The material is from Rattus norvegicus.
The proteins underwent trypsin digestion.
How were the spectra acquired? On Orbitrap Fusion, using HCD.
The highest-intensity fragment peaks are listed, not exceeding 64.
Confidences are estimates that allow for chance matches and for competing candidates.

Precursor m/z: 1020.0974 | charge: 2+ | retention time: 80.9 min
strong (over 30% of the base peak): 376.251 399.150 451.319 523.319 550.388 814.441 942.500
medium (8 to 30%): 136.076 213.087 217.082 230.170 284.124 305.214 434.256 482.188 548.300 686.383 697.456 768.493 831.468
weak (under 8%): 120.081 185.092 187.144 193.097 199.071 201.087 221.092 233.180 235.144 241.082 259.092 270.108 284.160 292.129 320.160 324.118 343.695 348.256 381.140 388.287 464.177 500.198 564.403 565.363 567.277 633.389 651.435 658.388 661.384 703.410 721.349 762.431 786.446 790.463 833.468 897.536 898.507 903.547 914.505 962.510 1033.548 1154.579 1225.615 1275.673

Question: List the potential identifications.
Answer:
  (tmtpro)-ENITAEALELSLK(tmtpro): very strong, 99%

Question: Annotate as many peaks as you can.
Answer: 451.319 = y1, 305.214 = tag ion, 548.300 = b2, 434.256 = b1, 651.435 = y3, 661.384 = b3, 962.510 = b6, 1033.548 = b7, 633.389 = a3, 833.468 = b5, 762.431 = b4, 1275.673 = b9, 564.403 = y2

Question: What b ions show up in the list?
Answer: b1, b2, b3, b4, b5, b6, b7 and b9.

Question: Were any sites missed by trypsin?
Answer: No, none.

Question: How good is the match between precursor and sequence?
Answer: The m/z should be 1020.0976 in theory, so the error is -0.2 ppm.

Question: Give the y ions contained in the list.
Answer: y1, y2 and y3.